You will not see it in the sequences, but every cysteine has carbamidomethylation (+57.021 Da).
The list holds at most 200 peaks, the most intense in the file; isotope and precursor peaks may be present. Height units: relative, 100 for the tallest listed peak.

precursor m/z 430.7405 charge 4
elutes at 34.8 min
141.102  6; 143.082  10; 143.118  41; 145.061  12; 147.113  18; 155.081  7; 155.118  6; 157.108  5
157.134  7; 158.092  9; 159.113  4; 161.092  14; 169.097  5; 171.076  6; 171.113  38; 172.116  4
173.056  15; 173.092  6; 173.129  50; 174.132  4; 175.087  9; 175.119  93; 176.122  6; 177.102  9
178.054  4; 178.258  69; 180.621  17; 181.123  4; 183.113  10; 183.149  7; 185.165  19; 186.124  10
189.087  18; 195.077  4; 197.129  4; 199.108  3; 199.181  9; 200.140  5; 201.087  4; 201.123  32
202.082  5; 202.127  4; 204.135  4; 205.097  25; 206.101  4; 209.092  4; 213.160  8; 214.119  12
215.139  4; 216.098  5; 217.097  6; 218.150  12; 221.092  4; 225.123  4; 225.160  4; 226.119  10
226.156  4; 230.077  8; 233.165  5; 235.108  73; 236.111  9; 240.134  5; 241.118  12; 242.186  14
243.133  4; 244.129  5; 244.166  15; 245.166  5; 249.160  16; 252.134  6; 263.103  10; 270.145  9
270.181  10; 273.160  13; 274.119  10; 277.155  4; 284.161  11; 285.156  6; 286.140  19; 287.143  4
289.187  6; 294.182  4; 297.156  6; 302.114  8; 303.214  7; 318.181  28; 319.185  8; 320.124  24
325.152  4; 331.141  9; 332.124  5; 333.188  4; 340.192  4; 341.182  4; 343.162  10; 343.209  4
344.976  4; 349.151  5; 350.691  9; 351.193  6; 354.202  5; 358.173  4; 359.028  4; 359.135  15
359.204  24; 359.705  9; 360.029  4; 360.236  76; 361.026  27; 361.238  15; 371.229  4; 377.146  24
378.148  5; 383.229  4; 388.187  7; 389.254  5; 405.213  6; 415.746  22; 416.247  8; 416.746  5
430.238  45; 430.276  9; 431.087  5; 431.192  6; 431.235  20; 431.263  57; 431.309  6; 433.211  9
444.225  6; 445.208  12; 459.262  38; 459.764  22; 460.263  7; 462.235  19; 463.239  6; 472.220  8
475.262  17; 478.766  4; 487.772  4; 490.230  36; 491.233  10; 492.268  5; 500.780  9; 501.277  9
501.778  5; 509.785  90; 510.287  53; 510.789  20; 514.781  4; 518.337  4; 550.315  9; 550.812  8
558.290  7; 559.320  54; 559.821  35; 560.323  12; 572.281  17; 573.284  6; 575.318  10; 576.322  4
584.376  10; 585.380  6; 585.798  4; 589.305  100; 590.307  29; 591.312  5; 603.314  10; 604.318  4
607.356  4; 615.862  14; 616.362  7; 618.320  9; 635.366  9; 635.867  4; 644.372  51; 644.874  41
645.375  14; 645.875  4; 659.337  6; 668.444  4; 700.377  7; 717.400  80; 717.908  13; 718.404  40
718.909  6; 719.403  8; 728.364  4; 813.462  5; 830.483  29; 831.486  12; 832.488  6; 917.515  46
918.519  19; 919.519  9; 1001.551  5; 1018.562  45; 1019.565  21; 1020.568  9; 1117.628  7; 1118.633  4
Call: IGDFGLVTSLKNDGKR (confidence 0.99)
Mods: none; Precursor mass error: +0.8 ppm; Intensity explained: 72%; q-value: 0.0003; Protein: Interferon-induced, double-stranded RNA-activated protein kinase (EIF2AK2, P19525); Residues: 430-445; Species: Homo sapiens; Observed mass: 1718.933 Da; Stretches of unproven order: I1-G2
Matched peaks:
| m/z | ion |
|---|---|
| 175.119 | y1 |
| 303.214 | y2 |
| 360.236 | y3 |
| 180.621 | y3^2 |
| 475.262 | y4 |
| 589.305 | y5 |
| 717.400 | y6 |
| 359.204 | y6^2 |
| 830.483 | y7 |
| 415.746 | y7^2 |
| 917.515 | y8 |
| 459.262 | y8^2 |
| 1018.562 | y9 |
| 509.785 | y9^2 |
| 340.192 | y9^3 |
| 1117.628 | y10 |
| 559.320 | y10^2 |
| 615.862 | y11^2 |
| 644.372 | y12^2 |
| 171.113 | b2 |
| 286.140 | b3 |
| 433.211 | b4 |
| 490.230 | b5 |
| 603.314 | b6 |
| 157.108 | y1-H2O |
| 158.092 | y1-NH3 |
| 343.209 | y3-NH3 |
| 572.281 | y5-NH3 |
| 700.377 | y6-NH3 |
| 350.691 | y6-NH3^2 |
| 813.462 | y7-NH3 |
| 500.780 | y9-H2O^2 |
| 501.277 | y9-NH3^2 |
| 550.315 | y10-H2O^2 |
| 635.366 | y12-H2O^2 |
| 472.220 | b5-H2O |
| 143.118 | a2 |
| 405.213 | a4 |
| 462.235 | a5 |
| 575.318 | a6 |
| 145.061 | GD-CO internal |
| 161.092 | TS-CO internal |
| 171.076 | TS-H2O internal |
| 173.056 | GD internal |
| 173.129 | VT-CO internal |
| 177.102 | FG-CO internal |
| 183.113 | VT-H2O internal |
| 185.165 | LV-CO internal |
| 186.124 | GK internal |
| 189.087 | TS internal |
| 201.123 | VT internal |
| 202.082 | ND-CO internal |
| 205.097 | FG internal |
| 213.160 | LV internal |
| 230.077 | ND internal |
| 235.108 | DF-CO internal |
| 242.186 | LK internal |
| 263.103 | DF internal |
| 270.181 | GLV internal |
| 318.181 | FGL internal |
| 320.124 | GDF internal |
| 358.173 | KND internal |
| 371.229 | GLVT internal |
| 377.146 | GDFG internal |
| 172.116 | b2 isotope |
| 174.132 | VT-CO internal isotope |
| 176.122 | y1 isotope |
| 181.123 | y3^2 isotope |
| 202.127 | VT internal isotope |
| 206.101 | FG internal isotope |
| 236.111 | DF-CO internal isotope |
| 287.143 | b3 isotope |
| 319.185 | FGL internal isotope |
| 351.193 | y6-NH3^2 isotope |
| 359.705 | y6^2 isotope |
| 361.238 | y3 isotope |
| 378.148 | GDFG internal isotope |
| 416.247 | y7^2 isotope |
| 416.746 | y7^2 2nd isotope |
| 459.764 | y8^2 isotope |
| 460.263 | y8^2 2nd isotope |
| 463.239 | a5 isotope |
| 491.233 | b5 isotope |
| 501.778 | y9-NH3^2 isotope |
| 510.287 | y9^2 isotope |
| 510.789 | y9^2 2nd isotope |
| 550.812 | y10-H2O^2 isotope |
| 559.821 | y10^2 isotope |
| 560.323 | y10^2 2nd isotope |
| 573.284 | y5-NH3 isotope |
| 576.322 | a6 isotope |
| 590.307 | y5 isotope |
| 591.312 | y5 2nd isotope |
| 604.318 | b6 isotope |
| 616.362 | y11^2 isotope |
| 635.867 | y12-H2O^2 isotope |
| 644.874 | y12^2 isotope |
| 645.375 | y12^2 2nd isotope |
| 645.875 | y12^2 3rd isotope |
| 718.404 | y6 isotope |
| 719.403 | y6 2nd isotope |
| 831.486 | y7 isotope |
| 832.488 | y7 2nd isotope |
| 918.519 | y8 isotope |
| 919.519 | y8 2nd isotope |
| 1019.565 | y9 isotope |
| 1020.568 | y9 2nd isotope |
| 1118.633 | y10 isotope |

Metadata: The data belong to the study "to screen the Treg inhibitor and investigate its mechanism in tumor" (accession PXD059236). Sample species: Homo sapiens. Proteins were digested with trypsin. For these measurements the instrument was Orbitrap Fusion Lumos and fragmentation was done by HCD.